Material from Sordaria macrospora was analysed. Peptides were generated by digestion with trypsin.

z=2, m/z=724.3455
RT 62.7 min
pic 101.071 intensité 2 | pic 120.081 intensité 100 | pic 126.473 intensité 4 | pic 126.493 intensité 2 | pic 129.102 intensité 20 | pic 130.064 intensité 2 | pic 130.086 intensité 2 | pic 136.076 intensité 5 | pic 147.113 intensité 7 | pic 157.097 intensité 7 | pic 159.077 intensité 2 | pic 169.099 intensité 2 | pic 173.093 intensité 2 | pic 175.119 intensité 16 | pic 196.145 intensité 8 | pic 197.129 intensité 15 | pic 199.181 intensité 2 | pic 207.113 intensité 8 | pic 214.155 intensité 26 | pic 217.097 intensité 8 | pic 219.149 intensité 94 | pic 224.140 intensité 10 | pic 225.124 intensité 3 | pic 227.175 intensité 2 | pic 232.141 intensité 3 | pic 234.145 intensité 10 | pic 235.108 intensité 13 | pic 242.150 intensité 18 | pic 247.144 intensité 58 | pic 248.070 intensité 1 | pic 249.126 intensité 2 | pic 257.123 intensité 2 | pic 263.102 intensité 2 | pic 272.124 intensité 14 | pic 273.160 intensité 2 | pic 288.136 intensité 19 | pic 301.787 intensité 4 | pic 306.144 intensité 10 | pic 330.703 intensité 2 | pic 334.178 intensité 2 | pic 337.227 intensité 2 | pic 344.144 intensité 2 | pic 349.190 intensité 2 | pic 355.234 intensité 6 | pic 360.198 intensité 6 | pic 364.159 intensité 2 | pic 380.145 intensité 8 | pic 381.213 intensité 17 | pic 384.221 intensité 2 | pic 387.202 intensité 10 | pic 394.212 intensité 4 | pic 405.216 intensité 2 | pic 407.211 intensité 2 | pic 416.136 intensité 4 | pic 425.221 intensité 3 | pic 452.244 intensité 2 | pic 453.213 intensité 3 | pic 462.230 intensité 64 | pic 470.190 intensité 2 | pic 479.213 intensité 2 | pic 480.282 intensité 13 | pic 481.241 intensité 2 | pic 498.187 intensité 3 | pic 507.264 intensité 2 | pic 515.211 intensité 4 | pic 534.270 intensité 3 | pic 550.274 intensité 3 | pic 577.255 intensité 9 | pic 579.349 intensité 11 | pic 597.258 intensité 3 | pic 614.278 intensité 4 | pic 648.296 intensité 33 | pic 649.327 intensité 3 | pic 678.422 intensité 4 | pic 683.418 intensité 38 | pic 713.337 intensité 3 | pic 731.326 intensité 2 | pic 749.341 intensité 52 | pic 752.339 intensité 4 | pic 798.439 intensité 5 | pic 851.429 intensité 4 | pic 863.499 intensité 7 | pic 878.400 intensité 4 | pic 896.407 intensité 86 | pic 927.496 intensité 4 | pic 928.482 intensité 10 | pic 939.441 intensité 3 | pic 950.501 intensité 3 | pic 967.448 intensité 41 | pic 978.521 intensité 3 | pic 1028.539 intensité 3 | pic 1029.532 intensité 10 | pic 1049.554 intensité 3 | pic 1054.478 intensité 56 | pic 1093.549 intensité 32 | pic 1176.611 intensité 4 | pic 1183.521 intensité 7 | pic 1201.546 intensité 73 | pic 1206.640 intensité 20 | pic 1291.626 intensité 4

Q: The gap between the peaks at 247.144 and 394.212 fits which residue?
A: Observed 147.068, residue mass 147.068, matched to phenylalanine (F).

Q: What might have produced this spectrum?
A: FVFSAFTADGTER
Probability: 99%

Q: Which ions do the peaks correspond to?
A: 120.081 immonium F, 219.149 a2, 896.407 y8, 1201.546 y11, 462.230 y4, 247.144 b2, 1054.478 y10, 749.341 y7, 967.448 y9, 648.296 y6, 288.136 FSA-H2O internal, 175.119 y1, 235.108 FS internal, 387.202 y3-H2O, 306.144 FSA internal, 577.255 y5, 217.097 FS-H2O internal, 207.113 FS-CO internal, 878.400 y8-H2O, 394.212 b3, 534.270 b5-H2O, 453.213 FSAF internal, 731.326 y7-H2O, 405.216 VFSA internal, 481.241 b4, 334.178 VFS internal, 159.077 SA internal, 173.093 TA internal
Likely co-fragmented peptide: QLINDNAVVVFSK/2 at m/z 723.90, with 147.113 y1, 234.145 y2, 242.150 b2, 355.234 b3, 381.213 y3, 480.282 y4, 579.349 y5, 678.422 y6, 863.499 y8, 978.521 y9